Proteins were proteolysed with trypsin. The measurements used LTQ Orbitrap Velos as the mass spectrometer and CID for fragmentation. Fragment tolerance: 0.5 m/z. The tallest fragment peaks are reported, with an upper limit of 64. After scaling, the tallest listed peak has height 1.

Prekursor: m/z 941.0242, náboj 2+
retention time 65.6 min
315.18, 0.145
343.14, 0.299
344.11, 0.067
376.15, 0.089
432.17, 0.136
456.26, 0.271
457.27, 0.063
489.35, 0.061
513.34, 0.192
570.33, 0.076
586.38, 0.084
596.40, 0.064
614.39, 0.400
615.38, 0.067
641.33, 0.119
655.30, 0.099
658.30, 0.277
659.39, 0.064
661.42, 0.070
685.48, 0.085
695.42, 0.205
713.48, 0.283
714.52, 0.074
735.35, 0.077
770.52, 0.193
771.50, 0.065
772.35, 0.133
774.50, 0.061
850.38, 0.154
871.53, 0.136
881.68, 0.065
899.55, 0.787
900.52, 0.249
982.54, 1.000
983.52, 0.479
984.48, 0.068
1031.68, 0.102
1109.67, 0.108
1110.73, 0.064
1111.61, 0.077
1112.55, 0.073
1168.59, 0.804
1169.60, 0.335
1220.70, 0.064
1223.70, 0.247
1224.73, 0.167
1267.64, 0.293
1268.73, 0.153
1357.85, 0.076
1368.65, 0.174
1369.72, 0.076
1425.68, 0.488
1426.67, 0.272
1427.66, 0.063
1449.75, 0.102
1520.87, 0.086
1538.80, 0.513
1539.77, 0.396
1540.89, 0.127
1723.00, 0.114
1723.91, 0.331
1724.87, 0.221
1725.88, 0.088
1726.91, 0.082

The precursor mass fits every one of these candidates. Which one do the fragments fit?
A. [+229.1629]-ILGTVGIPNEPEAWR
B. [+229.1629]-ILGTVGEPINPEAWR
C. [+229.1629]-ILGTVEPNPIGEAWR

[+229.1629]-ILGTVGEPINPEAWR (B).

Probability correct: 99%
Interpreted peaks:
432.17	y3+ +AWR
658.30	y5+ +PE
772.35	y6+ +N
982.54	y8+ +PI
1111.61	y9+ +E
1168.59	y10+ +G
1267.64	y11+ +V
1368.65	y12+ +T
1425.68	y13+ +G
1538.80	y14+ +L
456.26	b2+ +[+229.1629]-IL
513.34	b3+ +G
614.39	b4+ +T
713.48	b5+ +V
770.52	b6+ +G
899.55	b7+ +E
1109.67	b9+ +PI
1223.70	b10+ +N
1449.75	b12+ +PE
1520.87	b13+ +A
641.33	y5-NH3+
596.40	b4-H2O+
695.42	b5-H2O+
315.18	a1+
586.38	a4+
685.48	a5+
871.53	a7+
343.14	b1+ or y2-H2O+
457.27	b2+ M+1
615.38	b4+ M+1
659.39	y5+ M+1
714.52	b5+ M+1
771.50	b6+ M+1
900.52	b7+ M+1
983.52	y8+ M+1
1110.73	b9+ M+1
1169.60	y10+ M+1
1224.73	b10+ M+1
1268.73	y11+ M+1
1369.72	y12+ M+1
1426.67	y13+ M+1
1539.77	y14+ M+1